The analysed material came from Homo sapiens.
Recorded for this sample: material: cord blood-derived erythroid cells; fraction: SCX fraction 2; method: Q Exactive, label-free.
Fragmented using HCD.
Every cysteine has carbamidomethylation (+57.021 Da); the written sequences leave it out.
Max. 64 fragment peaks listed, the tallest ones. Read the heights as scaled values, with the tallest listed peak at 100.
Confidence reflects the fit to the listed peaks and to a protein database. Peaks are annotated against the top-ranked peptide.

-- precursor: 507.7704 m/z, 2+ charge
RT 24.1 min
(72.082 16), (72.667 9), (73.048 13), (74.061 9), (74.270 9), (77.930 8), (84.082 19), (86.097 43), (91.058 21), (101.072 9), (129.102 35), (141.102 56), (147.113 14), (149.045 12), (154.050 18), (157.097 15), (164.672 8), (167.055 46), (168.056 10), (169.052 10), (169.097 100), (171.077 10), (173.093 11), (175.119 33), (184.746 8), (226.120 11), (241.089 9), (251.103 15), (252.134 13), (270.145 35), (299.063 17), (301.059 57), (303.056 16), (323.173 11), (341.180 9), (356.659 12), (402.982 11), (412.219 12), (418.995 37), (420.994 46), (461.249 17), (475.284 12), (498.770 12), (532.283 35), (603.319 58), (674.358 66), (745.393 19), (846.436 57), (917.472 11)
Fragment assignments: {"imm T": 74.06, "a2+": 141.10, "b2+": 169.10, "internal AT": 173.09, "y1+": 175.12, "b3-H2O+": 252.13, "b3+": 270.15, "b4-H2O+": 323.17, "b4+": 341.18, "b5+": 412.22, "y5+": 461.25, "prec-H2O++": 498.77, "y6+": 532.28, "y7+": 603.32, "y8+": 674.36, "y9+": 745.39, "y10+": 846.44, "y11+": 917.47}
Top hit: PATAAAAAAGSR
Estimated probability: 0.85
Competing matches: -
Mods: none
Chemical formula: C41H71N15O15
Calculated monoisotopic mass: 1013.5254 Da
Precursor mass error: +0.8 ppm
Share of listed intensity explained: 49%
Neutral mass: 1013.526 Da
Order not shown by the fragments: A8-S11